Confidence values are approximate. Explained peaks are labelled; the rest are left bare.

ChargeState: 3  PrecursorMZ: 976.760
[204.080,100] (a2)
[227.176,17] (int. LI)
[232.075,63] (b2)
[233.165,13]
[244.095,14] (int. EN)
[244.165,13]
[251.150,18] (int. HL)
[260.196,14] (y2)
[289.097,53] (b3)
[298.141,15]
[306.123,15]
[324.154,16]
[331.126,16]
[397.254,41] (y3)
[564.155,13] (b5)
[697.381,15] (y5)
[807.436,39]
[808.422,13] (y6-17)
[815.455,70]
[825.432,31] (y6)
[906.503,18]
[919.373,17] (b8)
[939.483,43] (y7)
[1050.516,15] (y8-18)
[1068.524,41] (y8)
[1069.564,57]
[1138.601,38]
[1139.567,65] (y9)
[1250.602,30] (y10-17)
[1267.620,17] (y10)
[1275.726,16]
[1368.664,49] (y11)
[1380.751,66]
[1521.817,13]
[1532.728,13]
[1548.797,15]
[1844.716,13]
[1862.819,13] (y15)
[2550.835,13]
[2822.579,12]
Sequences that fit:
1) C[Carbamidomethyl]AGC[Carbamidomethyl]DELIFSN[Deamidated]EYTQAENQNWHLK: 90%
2) C[Carbamidomethyl]AGC[Carbamidomethyl]DELIFSNEYTQAENQNWHLK at M+1: 10%
A deamidated peptide is hard to tell from a heavier isotope of the unmodified one.
Modifications: carbamidomethylation on C1, carbamidomethylation on C4 and deamidation on N11; Formula: C125H182N34O44S2; Monoisotopic mass: 2927.2491 Da; Protein: Testin (TES, Q9UGI8)

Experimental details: The sample was taken from Homo sapiens. Recorded for this sample: material: colon mucosa biopsy (sigmoid); clinical group: healthy control; method: nanoLC C18, Q Exactive Plus, positive DDA, label-free. Digest: trypsin. Spectra were acquired by HCD fragmentation.